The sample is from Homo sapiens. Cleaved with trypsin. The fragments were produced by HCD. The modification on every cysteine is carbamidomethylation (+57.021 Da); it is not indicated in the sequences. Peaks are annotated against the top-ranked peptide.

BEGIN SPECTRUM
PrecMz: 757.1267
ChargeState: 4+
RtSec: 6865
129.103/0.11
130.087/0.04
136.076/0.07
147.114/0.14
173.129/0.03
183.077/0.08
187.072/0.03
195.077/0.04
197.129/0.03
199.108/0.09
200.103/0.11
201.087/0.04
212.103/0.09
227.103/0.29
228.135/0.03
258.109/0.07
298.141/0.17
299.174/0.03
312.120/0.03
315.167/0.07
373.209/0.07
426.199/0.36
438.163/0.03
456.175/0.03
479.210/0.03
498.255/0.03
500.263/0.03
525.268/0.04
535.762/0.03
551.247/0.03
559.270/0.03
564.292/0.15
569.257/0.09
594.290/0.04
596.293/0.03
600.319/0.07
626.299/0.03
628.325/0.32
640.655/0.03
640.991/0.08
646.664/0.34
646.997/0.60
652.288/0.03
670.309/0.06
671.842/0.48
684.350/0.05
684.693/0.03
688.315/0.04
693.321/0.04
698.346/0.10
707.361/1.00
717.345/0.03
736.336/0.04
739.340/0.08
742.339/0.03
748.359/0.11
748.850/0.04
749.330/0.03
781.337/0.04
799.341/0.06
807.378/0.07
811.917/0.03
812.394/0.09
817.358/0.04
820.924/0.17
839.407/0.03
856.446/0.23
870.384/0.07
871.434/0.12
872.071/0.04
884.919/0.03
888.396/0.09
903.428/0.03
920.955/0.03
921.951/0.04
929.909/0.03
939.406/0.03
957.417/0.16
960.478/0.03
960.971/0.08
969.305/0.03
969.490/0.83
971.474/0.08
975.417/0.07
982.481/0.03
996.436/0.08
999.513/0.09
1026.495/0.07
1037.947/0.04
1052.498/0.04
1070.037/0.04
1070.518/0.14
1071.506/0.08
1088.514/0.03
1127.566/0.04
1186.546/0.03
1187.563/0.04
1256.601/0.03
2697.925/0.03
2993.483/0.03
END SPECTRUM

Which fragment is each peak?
[(147.114, "y_1+ +K"), (373.209, "y_3+ +PE"), (999.513, "y_10+"), (500.263, "y_10++"), (1127.566, "y_12+ +GA"), (564.292, "y_12++"), (628.325, "y_14++ +GA"), (671.842, "y_15++ +S"), (707.361, "y_16++ +A"), (820.924, "y_18++ +QV"), (856.446, "y_19++ +A"), (920.955, "y_20++ +E"), (969.490, "y_21++ +P"), (646.664, "y_21+++"), (684.350, "y_22+++ +L"), (201.087, "b_2+ +EA"), (688.315, "b_7+"), (817.358, "b_8+ +E"), (888.396, "b_9+ +A"), (975.417, "b_10+ +S"), (1088.514, "b_11+ +L"), (129.103, "y_1-H2O+"), (130.087, "y_1-NH3+"), (982.481, "y_10-NH3+"), (698.346, "y_16-H2O++"), (811.917, "y_18-H2O++"), (960.478, "y_21-H2O++"), (960.971, "y_21-NH3++"), (183.077, "b_2-H2O+"), (312.120, "b_3-H2O+"), (456.175, "b_5-H2O+"), (569.257, "b_6-H2O+"), (670.309, "b_7-H2O+"), (799.341, "b_8-H2O+"), (870.384, "b_9-H2O+"), (957.417, "b_10-H2O+"), (1070.518, "b_11-H2O+"), (187.072, "int(EG)"), (199.108, "int(PE-CO)"), (200.103, "int(AQ)"), (227.103, "int(PE)"), (228.135, "int(QV)"), (258.109, "int(AEG)"), (298.141, "int(PEA)"), (299.174, "int(AQV)"), (315.167, "int(VASG)"), (426.199, "int(PEAQ)"), (525.268, "int(PEAQV)"), (646.997, "y_21+++ isotope")]

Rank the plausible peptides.
EAEGSLTEASLPEAQVASGAGAGAPRASSPEK, firm

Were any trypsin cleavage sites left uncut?
1; cleavage was missed after R26.

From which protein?
EH domain-binding protein 1-like protein 1 (EHBP1L1, Q8N3D4), residues 989 to 1020.

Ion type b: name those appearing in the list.
b2, b7, b8, b9, b10 and b11.

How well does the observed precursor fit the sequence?
Using the theoretical m/z of 757.1232, one obtains an error of +4.7 ppm.